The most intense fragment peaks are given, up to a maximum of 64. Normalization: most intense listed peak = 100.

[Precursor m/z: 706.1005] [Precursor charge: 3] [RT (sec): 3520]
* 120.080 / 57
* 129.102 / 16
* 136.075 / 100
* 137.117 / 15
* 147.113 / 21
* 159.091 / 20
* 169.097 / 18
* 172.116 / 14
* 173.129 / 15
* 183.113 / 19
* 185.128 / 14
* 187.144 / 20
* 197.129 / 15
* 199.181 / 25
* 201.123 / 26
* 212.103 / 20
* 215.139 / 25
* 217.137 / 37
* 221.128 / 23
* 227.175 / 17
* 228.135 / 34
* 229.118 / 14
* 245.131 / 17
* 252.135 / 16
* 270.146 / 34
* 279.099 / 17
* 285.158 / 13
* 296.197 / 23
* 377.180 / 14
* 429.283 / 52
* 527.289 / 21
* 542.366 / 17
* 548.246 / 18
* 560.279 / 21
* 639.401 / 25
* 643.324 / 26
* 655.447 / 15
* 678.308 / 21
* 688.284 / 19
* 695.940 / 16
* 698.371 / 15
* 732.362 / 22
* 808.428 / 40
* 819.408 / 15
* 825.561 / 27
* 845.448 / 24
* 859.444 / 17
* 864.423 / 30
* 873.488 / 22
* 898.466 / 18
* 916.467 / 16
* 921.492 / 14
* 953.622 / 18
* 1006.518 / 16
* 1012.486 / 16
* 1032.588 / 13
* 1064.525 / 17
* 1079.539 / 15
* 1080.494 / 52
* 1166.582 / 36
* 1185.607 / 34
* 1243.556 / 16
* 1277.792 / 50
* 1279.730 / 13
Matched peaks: y1 +K at 147.11, y3 +PK(+57.02) at 429.28, y4 +L at 542.37, y5 +L at 655.45, y7 +AV at 825.56, y8 +Q at 953.62, y11 +PNI at 1277.79, y11++ at 639.40, y12++ +L at 695.94, b2 +VT at 201.12, y1-H2O at 129.10, b2-H2O at 183.11, b3-H2O at 296.20, b11-H2O at 1032.59, a2 at 173.13
Best match: VTIAQGGVLPNIQAVLLPK(+57.02)K
Certainty: 0.40
Observed mass: 2115.280 Da

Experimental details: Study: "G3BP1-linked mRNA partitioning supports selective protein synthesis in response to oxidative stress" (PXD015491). In terms of species, the sample is from Homo sapiens. Conditions of this sample: strain: PC-3; material: cells; extract: streptavidin pull-down of APEX-biotinylated proteins; silac mix: light empty-vector APEX control and heavy APEX-G3BP1. Protease used: trypsin. Mass spectrometer: Orbitrap Fusion Lumos. Fragmentation method: HCD.